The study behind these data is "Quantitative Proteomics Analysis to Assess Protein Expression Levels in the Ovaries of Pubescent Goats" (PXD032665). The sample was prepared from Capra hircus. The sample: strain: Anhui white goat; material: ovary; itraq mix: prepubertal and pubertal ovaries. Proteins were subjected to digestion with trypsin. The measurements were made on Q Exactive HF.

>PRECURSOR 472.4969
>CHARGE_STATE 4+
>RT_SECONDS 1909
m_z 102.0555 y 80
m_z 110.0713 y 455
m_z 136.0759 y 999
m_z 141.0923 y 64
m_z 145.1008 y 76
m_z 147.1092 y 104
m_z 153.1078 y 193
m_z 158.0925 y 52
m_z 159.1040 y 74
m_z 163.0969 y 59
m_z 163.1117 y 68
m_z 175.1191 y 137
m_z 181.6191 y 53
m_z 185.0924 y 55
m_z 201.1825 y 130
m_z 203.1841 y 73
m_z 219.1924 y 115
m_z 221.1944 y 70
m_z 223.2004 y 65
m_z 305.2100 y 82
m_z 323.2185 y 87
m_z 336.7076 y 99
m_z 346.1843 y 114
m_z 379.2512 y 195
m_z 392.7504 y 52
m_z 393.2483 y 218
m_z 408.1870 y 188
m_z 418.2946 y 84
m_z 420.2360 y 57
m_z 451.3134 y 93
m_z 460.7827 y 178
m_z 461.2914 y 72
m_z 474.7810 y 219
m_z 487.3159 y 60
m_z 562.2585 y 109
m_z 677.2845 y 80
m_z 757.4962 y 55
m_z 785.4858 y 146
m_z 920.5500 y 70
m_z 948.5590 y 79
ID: (itraq8)-RGPGLYYVDSEGNR
Reliability: high, 99%
Modifications: an iTRAQ 8-plex tag on the N-terminus | Precursor mass error: -0.2 ppm | Explained intensity: 47% | Bond coverage: 7 of 13 | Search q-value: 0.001 | Source protein: Proteasome subunit beta (PSMB5, A0A452E813) | Position in protein: 166-179 | Protein's organism: Capra hircus
Fragment assignments: [(102.0555, "immonium E"), (136.0759, "immonium Y"), (158.0925, "y1-NH3"), (175.1191, "y1"), (305.2100, "intact tag"), (336.7076, "b4++"), (346.1843, "y3"), (393.2483, "b5++"), (474.7810, "b6++"), (562.2585, "y5"), (677.2845, "y6"), (757.4962, "a5"), (785.4858, "b5"), (948.5590, "b6")]